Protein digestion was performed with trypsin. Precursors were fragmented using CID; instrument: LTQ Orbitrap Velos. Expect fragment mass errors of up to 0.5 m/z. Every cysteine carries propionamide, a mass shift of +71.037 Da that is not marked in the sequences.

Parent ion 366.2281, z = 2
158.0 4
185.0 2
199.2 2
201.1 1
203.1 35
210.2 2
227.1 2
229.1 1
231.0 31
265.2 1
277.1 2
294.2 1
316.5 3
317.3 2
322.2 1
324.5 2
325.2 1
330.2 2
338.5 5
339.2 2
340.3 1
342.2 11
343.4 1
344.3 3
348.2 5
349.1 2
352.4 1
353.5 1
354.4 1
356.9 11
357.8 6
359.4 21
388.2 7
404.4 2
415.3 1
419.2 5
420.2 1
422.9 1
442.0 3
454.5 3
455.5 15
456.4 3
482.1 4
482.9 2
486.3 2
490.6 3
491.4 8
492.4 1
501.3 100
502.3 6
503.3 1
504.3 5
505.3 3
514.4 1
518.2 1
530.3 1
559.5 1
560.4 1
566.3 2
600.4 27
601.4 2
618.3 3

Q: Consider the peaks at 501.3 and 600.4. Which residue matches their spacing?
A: The peaks are 99.1 apart, matching valine (V) with residue mass 99.1.

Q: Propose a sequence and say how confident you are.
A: MVLAVAK 0.95

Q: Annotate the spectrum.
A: 203.1 is a2 | 231.0 is b2 | 344.3 is b3 | 356.9 is precursor-H2O++ | 388.2 is y4 | 501.3 is y5 | 502.3 is y5 isotope | 600.4 is y6 | 601.4 is y6 isotope

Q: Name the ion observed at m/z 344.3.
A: For m/z 344.3, the assignment is b3: the first 3 residues (MVL), charge 1+.

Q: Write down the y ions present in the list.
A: y4, y5 and y6.

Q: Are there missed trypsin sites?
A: Missed cleavages: none.